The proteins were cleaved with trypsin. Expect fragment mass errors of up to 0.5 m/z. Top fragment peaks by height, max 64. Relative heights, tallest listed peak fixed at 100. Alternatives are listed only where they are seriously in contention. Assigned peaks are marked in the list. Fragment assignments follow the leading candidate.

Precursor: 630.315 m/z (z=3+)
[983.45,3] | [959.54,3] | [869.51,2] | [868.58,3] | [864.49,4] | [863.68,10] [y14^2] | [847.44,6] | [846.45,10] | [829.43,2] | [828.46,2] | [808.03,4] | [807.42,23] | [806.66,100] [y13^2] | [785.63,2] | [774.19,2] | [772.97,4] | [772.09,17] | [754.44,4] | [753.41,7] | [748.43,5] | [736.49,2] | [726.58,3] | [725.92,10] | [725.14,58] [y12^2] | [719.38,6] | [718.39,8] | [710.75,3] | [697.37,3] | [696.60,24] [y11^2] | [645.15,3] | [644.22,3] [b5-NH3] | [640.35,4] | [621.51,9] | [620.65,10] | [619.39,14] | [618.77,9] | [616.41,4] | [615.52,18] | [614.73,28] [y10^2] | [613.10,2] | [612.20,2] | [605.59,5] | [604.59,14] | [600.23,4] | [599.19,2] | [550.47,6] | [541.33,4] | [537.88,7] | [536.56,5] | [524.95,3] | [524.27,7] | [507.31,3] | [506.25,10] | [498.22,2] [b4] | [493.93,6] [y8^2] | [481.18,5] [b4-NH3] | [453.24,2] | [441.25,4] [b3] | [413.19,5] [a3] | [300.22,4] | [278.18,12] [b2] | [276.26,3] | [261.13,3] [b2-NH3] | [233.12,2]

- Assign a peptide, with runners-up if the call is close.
  #1 YNYGYEIPVDVLC(+57.02)KR [99%]

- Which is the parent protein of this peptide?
  Proteasome subunit alpha type (A0A8W8I055), residues 103 to 117 (other genes whose proteins hold it: 2).

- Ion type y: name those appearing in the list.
  y8, y10, y11, y12, y13 and y14.

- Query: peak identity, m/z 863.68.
  The peak at m/z 863.68 is y14^2: the last 14 residues (NYGYEIPVDVLCKR), charge 2+.

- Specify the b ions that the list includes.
  b2, b3 and b4.